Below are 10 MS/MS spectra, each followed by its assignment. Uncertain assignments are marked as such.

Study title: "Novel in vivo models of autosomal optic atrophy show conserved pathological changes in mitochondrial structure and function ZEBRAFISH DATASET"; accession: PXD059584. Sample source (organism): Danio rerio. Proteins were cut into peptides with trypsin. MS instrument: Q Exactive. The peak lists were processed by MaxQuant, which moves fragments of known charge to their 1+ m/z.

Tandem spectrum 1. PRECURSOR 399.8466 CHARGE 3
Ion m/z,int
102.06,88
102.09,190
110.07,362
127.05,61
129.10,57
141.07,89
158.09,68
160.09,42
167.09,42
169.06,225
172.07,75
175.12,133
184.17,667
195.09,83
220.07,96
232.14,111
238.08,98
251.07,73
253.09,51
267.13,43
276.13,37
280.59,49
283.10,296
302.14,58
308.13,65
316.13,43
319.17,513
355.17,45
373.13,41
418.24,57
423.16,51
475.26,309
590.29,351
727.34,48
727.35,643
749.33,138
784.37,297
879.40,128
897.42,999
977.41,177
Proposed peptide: EGNP[+15.9949]GHDGVSGR
Match probability: 90%
Mods: oxidation on P4 | Matched intensity: 73% | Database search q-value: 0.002 | Observed mass: 1196.518 Da
Interpreted peaks: 102.06 a1; 110.07 immonium H; 158.09 y1-17; 160.09 y3^2; 167.09 int GH-28; 169.06 b2-18; 172.07 int GN; 175.12 y1; 195.09 int GH; 232.14 y2; 253.09 int HD; 283.10 b3-18; 302.14 y3-17; 308.13 int P[+15.9949]GH; 319.17 y3; 355.17 y7-18^2; 418.24 y4; 423.16 int P[+15.9949]GHD; 475.26 y5; 590.29 y6; 727.35 y7; 784.37 y8; 879.40 y9-18; 897.42 y9

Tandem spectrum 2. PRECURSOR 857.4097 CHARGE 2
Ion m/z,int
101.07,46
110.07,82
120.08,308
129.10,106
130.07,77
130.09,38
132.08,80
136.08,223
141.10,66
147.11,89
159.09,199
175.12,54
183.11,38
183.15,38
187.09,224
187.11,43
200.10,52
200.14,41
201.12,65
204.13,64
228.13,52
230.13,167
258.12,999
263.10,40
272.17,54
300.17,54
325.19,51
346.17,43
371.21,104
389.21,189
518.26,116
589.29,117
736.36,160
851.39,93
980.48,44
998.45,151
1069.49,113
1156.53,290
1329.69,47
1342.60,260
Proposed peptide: AWIWSAFDFAEGQGK at M+1
Match probability: 99%
Mods: none | Matched intensity: 75% | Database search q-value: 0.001 | Observed mass: 1712.805 Da (M+1 peak)
Interpreted peaks: 101.07 immonium Q; 120.08 immonium F; 129.10 y1-18; 130.09 y1-17; 147.11 y1; 159.09 immonium W; 187.11 y2-17; 204.13 y2; 230.13 a2; 258.12 b2; 263.10 int FD; 272.17 int WI-28; 300.17 int WI; 371.21 b3; 389.21 y4; 518.26 y5; 589.29 y6; 736.36 y7; 851.39 y8; 998.45 y9; 1069.49 y10; 1156.53 y11; 1342.60 y12

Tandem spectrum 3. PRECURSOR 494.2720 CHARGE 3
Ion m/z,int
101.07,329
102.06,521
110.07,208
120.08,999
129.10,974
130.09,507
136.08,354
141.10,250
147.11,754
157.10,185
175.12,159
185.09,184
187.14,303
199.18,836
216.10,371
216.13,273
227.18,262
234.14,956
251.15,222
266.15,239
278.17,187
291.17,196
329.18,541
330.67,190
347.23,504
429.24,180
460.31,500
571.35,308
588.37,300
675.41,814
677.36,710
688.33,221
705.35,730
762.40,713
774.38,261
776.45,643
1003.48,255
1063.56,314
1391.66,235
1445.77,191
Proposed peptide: KK[+57.0215]DFETSQLLSK
Match probability: 45%
Close rivals: K[+57.0215]KDFETSQLLSK (25%)
The site of the modification is ambiguous.
Observed mass: 1479.794 Da
Interpreted peaks for the leading candidate: 101.07 immonium Q; 102.06 immonium E; 120.08 immonium F; 129.10 y1-18; 130.09 y1-17; 147.11 y1; 199.18 int LL-28; 216.10 int SQ; 216.13 y2-18; 227.18 int LL; 234.14 y2; 329.18 int SQL; 347.23 y3; 429.24 b3; 460.31 y4; 571.35 y5-17; 588.37 y5; 675.41 y6; 677.36 a5; 688.33 b5-17; 705.35 b5; 776.45 y7; 1003.48 b8-18

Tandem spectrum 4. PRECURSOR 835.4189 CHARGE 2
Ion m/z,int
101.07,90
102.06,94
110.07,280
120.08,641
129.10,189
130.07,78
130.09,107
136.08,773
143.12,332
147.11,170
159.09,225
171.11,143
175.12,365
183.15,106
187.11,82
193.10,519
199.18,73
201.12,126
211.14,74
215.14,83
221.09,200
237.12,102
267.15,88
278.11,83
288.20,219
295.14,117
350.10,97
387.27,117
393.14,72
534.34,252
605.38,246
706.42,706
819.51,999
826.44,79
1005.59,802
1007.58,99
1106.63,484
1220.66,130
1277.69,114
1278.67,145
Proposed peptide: GYGDGNTWLTAFVLR
Match probability: 99%
Mods: none | Matched intensity: 71% | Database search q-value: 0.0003 | Observed mass: 1668.823 Da | Specificity: one end was not made by the enzyme
Interpreted peaks: 120.08 immonium F; 136.08 immonium Y; 159.09 immonium W; 175.12 y1; 193.10 a2; 215.14 int LT; 221.09 b2; 278.11 b3; 288.20 y2; 387.27 y3; 393.14 b4; 534.34 y4; 605.38 y5; 706.42 y6; 819.51 y7; 1005.59 y8; 1106.63 y9; 1277.69 y11

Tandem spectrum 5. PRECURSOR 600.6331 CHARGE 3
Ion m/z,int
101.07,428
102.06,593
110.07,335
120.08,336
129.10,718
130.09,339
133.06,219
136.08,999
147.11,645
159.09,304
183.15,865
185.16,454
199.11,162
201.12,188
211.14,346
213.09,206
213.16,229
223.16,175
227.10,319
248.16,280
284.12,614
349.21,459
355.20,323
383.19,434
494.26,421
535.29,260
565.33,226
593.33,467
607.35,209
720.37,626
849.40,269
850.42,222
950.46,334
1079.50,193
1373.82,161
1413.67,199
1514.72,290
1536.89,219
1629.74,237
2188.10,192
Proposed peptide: PLPEGVQETENAWTTK
Match probability: 99%
Mods: none | Matched intensity: 66% | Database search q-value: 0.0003 | Observed mass: 1798.877 Da
Interpreted peaks: 101.07 immonium Q; 102.06 immonium E; 129.10 y1-18; 130.09 y1-17; 147.11 y1; 159.09 immonium W; 183.15 a2; 199.11 int PE-28; 211.14 b2; 227.10 int PE; 248.16 y2; 284.12 int PEG; 349.21 y3; 383.19 int PEGV; 494.26 b5; 535.29 y4; 565.33 a6; 593.33 b6; 720.37 y6; 849.40 y7; 850.42 b8; 950.46 y8; 1079.50 y9

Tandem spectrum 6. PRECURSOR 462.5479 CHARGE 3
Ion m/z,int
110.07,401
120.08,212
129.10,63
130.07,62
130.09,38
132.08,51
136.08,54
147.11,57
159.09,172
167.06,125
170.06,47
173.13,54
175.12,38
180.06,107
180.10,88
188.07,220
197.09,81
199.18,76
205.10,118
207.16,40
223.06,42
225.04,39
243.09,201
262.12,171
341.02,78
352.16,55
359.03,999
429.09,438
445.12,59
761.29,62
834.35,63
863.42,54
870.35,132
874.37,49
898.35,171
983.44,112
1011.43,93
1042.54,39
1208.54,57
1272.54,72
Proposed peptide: IM[+15.9949]DFHDVHIGW
Match probability: 90%
Mods: oxidation on M2 | Matched intensity: 29% | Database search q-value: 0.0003 | Observed mass: 1384.622 Da | Specificity: one end was not made by the enzyme
Interpreted peaks: 110.07 immonium H; 120.08 immonium F; 159.09 immonium W; 205.10 y1; 262.12 y2; 352.16 int HDV; 863.42 y7; 983.44 a8; 1011.43 b8; 1272.54 y10

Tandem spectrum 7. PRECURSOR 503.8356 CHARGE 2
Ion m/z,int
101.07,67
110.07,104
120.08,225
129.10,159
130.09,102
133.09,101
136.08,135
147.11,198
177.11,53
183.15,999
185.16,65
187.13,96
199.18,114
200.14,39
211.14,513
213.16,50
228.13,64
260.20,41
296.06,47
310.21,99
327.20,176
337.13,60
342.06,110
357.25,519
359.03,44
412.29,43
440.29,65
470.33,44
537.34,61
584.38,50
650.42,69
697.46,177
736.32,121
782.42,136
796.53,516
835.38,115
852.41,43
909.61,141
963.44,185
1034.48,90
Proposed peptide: PIVLNIPIK
Match probability: 99%
Mods: none | Matched intensity: 69% | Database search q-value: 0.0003 | Observed mass: 1005.657 Da
Interpreted peaks: 129.10 y1-18; 130.09 y1-17; 147.11 y1; 183.15 a2; 185.16 int IV-28; 200.14 int LN-28; 211.14 b2; 213.16 int IV; 228.13 int LN; 260.20 y2; 310.21 b3; 327.20 int VLN; 357.25 y3; 440.29 int IVLN; 470.33 y4; 537.34 b5; 584.38 y5; 650.42 b6; 697.46 y6; 796.53 y7; 909.61 y8

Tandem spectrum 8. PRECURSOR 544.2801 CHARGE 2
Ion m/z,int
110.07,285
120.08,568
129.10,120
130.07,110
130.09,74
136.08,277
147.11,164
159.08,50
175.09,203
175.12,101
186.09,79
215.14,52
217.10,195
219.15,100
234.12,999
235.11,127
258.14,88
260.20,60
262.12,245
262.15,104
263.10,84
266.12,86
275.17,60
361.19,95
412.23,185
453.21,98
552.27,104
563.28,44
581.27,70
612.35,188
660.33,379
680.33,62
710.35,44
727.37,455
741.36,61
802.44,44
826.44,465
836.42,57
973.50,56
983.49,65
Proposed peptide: NFVDSLHQK
Match probability: 99%
Mods: none | Matched intensity: 64% | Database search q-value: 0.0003 | Observed mass: 1086.546 Da
Interpreted peaks: 110.07 immonium H; 120.08 immonium F; 129.10 y1-18; 130.09 y1-17; 147.11 y1; 234.12 a2; 258.14 y2-17; 262.12 b2; 266.12 int HQ; 275.17 y2; 361.19 b3; 412.23 y3; 453.21 int DSLH; 612.35 y5; 710.35 y6-17; 727.37 y6; 826.44 y7; 973.50 y8

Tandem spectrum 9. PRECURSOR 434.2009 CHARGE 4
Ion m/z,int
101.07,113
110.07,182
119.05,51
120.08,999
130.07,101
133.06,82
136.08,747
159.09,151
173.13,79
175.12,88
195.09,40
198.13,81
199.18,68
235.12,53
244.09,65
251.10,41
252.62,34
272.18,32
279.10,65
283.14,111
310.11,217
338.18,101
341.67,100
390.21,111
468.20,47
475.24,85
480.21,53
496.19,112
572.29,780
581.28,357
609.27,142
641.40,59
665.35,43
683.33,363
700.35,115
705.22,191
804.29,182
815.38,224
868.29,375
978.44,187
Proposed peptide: DGHWLFYDQPHYR
Match probability: 99%
Mods: none | Matched intensity: 75% | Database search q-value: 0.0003 | Observed mass: 1732.774 Da | Specificity: one end was not made by the enzyme
Interpreted peaks: 101.07 immonium Q; 110.07 immonium H; 120.08 immonium F; 136.08 immonium Y; 159.09 immonium W; 175.12 y1; 195.09 int GH; 235.12 int PH; 244.09 int DQ; 251.10 int YD-28; 279.10 int YD; 310.11 b3; 338.18 y2; 468.20 a4; 475.24 y3; 496.19 b4; 572.29 y4; 581.28 a5; 609.27 b5; 683.33 y5-17; 700.35 y5; 815.38 y6; 978.44 y7

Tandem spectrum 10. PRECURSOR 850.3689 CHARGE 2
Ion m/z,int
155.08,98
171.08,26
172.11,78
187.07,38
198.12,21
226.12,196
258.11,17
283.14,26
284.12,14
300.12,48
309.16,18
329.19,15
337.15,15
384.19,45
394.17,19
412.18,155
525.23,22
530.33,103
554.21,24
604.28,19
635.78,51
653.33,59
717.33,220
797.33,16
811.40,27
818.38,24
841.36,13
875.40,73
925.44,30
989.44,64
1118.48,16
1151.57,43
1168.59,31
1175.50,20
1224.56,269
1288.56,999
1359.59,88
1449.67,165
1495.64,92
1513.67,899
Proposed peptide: GEPGAP[+15.9949]GENGTP[+15.9949]GAM[+15.9949]GPR
Match probability: 75%
Observed mass: 1698.723 Da
Interpreted peaks: 155.08 int PG; 171.08 int P[+15.9949]G; 187.07 b2; 226.12 int PGA; 284.12 b3; 300.12 int P[+15.9949]GE; 329.19 y3; 384.19 a5; 394.17 b5-18; 412.18 b5; 525.23 b6; 635.78 y13-18^2; 653.33 y7-64; 717.33 y7; 811.40 y9-64; 818.38 y8; 841.36 prec-18^2; 875.40 y9; 925.44 y10-64; 989.44 y10; 1118.48 y11; 1175.50 y12; 1224.56 y13-64; 1288.56 y13; 1359.59 y14; 1449.67 y16-64; 1495.64 y16-18; 1513.67 y16